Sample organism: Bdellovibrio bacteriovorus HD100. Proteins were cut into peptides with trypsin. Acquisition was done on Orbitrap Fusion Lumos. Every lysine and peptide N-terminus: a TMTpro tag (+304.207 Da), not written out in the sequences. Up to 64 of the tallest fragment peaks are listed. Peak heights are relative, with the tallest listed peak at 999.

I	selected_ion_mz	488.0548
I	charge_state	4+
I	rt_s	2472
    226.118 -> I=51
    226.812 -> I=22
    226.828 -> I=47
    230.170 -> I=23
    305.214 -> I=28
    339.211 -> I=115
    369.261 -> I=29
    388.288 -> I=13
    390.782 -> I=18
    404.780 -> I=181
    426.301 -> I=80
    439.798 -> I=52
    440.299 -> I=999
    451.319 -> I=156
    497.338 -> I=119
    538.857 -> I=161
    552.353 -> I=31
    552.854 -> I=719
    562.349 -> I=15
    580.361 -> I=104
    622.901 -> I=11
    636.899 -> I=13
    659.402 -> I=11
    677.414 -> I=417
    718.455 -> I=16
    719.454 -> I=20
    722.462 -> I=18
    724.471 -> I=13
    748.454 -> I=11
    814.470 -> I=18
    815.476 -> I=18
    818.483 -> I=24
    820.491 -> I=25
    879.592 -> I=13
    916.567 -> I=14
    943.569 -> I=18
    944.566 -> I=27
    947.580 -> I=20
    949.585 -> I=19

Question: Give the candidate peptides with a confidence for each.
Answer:
* KAAPQPAPEK | 99%

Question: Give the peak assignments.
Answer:
226.118: int(PQ)
305.214: tag ion
339.211: y3²⁺
369.261: b1²⁺
404.780: b2²⁺
440.299: b3²⁺
451.319: y1
552.854: b5²⁺
562.349: y2-H2O
580.361: y2
636.899: b7²⁺
659.402: y3-H2O
677.414: y3
748.454: y4
879.592: b3